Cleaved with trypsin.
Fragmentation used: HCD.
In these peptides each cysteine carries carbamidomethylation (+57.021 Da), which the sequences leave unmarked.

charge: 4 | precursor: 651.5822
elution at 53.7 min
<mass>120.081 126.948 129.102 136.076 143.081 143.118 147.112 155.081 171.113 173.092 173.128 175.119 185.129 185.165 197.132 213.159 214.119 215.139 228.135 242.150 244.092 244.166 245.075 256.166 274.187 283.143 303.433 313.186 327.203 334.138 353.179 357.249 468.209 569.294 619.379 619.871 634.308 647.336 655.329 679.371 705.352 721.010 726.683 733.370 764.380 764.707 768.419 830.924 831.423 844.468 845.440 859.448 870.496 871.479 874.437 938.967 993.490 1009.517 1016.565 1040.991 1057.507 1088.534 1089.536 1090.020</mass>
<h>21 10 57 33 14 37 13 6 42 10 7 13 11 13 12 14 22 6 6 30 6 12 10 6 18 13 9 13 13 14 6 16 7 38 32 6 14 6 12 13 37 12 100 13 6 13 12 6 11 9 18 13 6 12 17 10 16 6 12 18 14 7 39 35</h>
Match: VAAALPGM[Oxidation]ESTSDKQNKDDLIEVR
Conf.: very strong
Molecular formula: C108H183N31O41S
Precursor error: +3.4 ppm
Matched intensity: 36%
Bonds covered: 12 of 23
Order not shown by the fragments: V1-A2, G7-M8, T11-D13, K14-K17, D18-E22
Fragment matches: {"a2": 143.118, "b2": 171.113, "y1": 175.119, "AAA internal": 214.119, "b3": 242.150, "AAL internal": 256.166, "y2": 274.187, "b4": 313.186, "AAAL internal": 327.203, "y11++": 679.371, "y19+++": 726.683, "y20+++": 764.380, "y14++": 830.924, "y14++ isotope": 831.423, "y7": 859.448, "y15++": 874.437, "y16++": 938.967, "y18++": 1040.991}